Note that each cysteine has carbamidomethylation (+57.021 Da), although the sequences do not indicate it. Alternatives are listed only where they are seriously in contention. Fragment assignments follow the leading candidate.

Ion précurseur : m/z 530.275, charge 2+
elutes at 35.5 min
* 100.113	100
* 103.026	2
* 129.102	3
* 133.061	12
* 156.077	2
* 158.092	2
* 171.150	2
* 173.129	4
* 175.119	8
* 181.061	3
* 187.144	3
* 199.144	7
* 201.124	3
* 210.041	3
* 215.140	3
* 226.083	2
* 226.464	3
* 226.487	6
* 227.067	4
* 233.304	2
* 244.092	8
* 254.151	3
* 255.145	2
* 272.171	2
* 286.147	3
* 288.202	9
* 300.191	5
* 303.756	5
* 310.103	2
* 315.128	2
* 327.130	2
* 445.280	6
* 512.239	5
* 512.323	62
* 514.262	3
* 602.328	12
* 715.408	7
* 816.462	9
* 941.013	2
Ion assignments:
y1-NH3: 158.092
y1: 175.119
b2-H2O: 226.083
b2-NH3: 227.067
b2: 244.092
y2: 288.202
ANE internal: 315.128
b3-H2O: 327.130
b5-NH3: 512.239
y4-NH3: 514.262
y5: 602.328
y6: 715.408
y7: 816.462
Match: DQTLANELR - 0.99
Elemental formula: C43H74N14O17; Share of listed intensity explained: 23%; Bond coverage: 5 of 8; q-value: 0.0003; From protein: Alpha-actinin, sarcomeric (Actn, P18091); Protein positions: 647-655; Precursor neutral mass: 1058.535 Da

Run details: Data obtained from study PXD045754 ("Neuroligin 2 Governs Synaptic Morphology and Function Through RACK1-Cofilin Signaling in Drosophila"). The sample comes from Drosophila melanogaster. Recorded for this sample: extract: affinity pull-down. Digestion protease: trypsin. The instrument was Q Exactive, and the fragmentation method was HCD.